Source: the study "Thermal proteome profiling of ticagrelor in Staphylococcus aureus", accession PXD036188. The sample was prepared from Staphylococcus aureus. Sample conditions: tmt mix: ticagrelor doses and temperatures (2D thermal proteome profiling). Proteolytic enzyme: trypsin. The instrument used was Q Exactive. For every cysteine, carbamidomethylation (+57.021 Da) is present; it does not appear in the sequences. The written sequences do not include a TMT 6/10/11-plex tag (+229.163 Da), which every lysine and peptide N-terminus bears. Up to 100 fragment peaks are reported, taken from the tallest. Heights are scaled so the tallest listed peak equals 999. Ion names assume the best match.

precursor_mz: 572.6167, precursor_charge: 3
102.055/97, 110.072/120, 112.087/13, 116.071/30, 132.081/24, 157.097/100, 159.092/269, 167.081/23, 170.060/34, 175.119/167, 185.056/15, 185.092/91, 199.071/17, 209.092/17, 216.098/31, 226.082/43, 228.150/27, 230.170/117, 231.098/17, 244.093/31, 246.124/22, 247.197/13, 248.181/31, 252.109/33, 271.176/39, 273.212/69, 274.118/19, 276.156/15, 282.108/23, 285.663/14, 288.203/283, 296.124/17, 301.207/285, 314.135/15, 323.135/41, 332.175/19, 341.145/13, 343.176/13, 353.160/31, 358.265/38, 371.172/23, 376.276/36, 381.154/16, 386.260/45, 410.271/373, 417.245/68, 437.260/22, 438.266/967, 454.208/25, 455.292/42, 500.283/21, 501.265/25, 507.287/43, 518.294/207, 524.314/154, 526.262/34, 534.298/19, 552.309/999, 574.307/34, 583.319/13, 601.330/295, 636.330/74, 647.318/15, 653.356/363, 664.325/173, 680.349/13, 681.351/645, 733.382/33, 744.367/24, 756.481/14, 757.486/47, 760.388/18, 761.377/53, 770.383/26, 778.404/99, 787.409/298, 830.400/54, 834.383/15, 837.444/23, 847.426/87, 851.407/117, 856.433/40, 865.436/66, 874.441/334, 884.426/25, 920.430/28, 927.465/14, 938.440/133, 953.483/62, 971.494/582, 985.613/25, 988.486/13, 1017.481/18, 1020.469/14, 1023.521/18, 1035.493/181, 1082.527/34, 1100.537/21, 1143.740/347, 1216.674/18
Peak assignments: {"y1+ +R": 175.12, "y2+ +L": 288.20, "y3+ +E": 417.25, "y4+ +T": 518.29, "y6+ +WM(+15.99)": 851.41, "y7+ +S": 938.44, "y8+ +P": 1035.49, "b1+ +A": 301.21, "b2+ +H": 438.27, "b3+ +N": 552.31, "b4+ +E": 681.35, "b5+ +P": 778.40, "b6+ +S": 865.44, "b7++ +W": 526.26, "y2-NH3+": 271.18, "y4-H2O+": 500.28, "y4-NH3+": 501.27, "y5-CH4SO+": 601.33, "y5-H2O+": 647.32, "y6-CH4SO+": 787.41, "y6-NH3+": 834.38, "y7-CH4SO+": 874.44, "y7-H2O+": 920.43, "y8-CH4SO+": 971.49, "y8-H2O+": 1017.48, "y9-CH4SO+": 1100.54, "b3-H2O+": 534.30, "b4-NH3+": 664.33, "b4-H2O++": 332.18, "b5-H2O+": 760.39, "b5-NH3+": 761.38, "b6-H2O+": 847.43, "a1+": 273.21, "a2+": 410.27, "a3+": 524.31, "a4+": 653.36, "a6+": 837.44, "internal PS-CO": 157.10, "internal PS-H2O": 167.08, "internal PS": 185.09, "internal NE-CO": 216.10, "internal NE-H2O": 226.08, "internal TE": 231.10, "internal NE": 244.09, "internal SW-CO": 246.12, "internal HN": 252.11, "internal SW": 274.12, "internal EPS-H2O": 296.12, "internal EPS": 314.14, "internal NEP-H2O": 323.14, "internal NEP": 341.15, "internal PSW-H2O": 353.16, "internal PSW": 371.17, "internal HNE": 381.15, "imm(E)": 102.06, "imm(H)": 110.07, "imm(R-NH3)": 112.09, "imm(W)": 159.09, "tag ion": 230.17}
Hits:
1. AHNEPSWM(+15.99)TELR - very high
Modifications: oxidation on M8
Chemical formula: C71[13C]4H115N20[15N]O23S
Matched intensity: 85%
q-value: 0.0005
Precursor neutral mass: 1714.828 Da
Order taken from the database: none